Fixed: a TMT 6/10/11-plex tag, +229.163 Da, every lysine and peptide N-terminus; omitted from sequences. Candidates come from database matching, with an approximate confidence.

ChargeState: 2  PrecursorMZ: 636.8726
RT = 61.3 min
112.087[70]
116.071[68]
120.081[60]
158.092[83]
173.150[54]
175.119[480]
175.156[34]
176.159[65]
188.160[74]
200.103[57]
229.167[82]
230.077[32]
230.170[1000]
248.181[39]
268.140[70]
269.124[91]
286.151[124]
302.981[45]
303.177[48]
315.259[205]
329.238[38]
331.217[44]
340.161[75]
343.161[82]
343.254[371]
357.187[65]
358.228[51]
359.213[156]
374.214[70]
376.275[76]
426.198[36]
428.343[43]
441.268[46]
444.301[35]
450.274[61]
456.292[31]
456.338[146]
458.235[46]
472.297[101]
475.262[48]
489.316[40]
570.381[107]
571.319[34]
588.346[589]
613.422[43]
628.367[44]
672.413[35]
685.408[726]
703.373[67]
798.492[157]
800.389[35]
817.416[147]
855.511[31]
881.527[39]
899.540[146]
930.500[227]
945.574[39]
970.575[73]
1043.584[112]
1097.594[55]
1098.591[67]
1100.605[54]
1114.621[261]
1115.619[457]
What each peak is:
- Imm-R-17, 112.087
- y1-17, 158.092
- y1, 175.119
- AQ internal, 200.103
- ND internal, 230.077
- whole tag, 230.170
- y2-17, 286.151
- y2, 303.177
- a1, 315.259
- IND internal, 343.161
- b1, 343.254
- y3-17, 357.187
- y3, 374.214
- a2, 428.343
- b2, 456.338
- y4-17, 458.235
- y4, 475.262
- b3, 570.381
- y5-17, 571.319
- y5, 588.346
- p-17^2, 628.367
- b4, 685.408
- y6, 703.373
- b5, 798.492
- y7-17, 800.389
- y7, 817.416
- b6-18, 881.527
- b6, 899.540
- y8, 930.500
- b7, 970.575
Possible sequences:
  LINDLTAQR: near certain
Mods: only the fixed ones
Molecular formula: C52[13C]4H98N15[15N]O17
Calculated mass: 1271.7400 Da
Intensity explained: 67%
Backbone bonds with an ion: 8 of 8
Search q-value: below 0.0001

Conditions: The sample was taken from Equus caballus. Snap-frozen gluteal muscle in RIPA buffer; FASP trypsin digest; C18 desalting; TMT10 labelling, pooled; OFFGEL fractionation into 12 fractions; EASY-nLC 1200 C18 nano-LC; Q Exactive HF-X, top 20 HCD. Recorded for this sample: strain: Warmblood; material: gluteus medius muscle; mixed groups: myofibrillar myopathy and control horses in one TMT10 set; extract: RIPA buffer protein extract, tryptic peptides. The proteins underwent trypsin digestion.